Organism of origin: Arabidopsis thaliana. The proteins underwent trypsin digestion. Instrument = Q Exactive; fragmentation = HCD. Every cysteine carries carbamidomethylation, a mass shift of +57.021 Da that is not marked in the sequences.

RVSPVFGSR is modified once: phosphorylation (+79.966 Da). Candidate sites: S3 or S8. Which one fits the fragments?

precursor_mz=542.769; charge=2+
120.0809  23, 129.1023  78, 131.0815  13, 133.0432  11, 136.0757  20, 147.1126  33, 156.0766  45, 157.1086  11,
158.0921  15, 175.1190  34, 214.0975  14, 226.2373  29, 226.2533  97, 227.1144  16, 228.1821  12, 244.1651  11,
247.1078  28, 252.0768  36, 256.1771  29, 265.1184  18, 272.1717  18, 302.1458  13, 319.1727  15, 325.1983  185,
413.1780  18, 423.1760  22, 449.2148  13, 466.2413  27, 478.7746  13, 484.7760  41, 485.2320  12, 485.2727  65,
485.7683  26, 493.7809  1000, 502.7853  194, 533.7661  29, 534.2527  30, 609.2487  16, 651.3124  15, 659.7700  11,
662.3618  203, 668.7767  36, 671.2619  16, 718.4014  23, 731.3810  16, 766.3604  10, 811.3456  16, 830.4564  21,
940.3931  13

The modified residue is S3: RVS(+79.97)PVFGSR. The site that agrees with b3+ at 423.1760, y4+ at 466.2413 and y6+ at 662.3618 is S3 and not S8.

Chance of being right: 99%
Fragment annotation: 175.1190 y1+; 319.1727 y3+; 466.2413 y4+; 662.3618 y6+; 256.1771 b2+; 423.1760 b3+; 766.3604 b6+; 157.1086 y1-H2O+; 158.0921 y1-NH3+; 302.1458 y3-NH3+; 449.2148 y4-NH3+; 731.3810 y7-H3PO4+; 811.3456 y7-H2O+; 830.4564 y8-H3PO4+; 325.1983 b3-H3PO4+; 228.1821 a2+; 493.7809 prec-H3PO4++; 533.7661 prec-H2O++; 534.2527 prec-NH3++; 120.0809 F immonium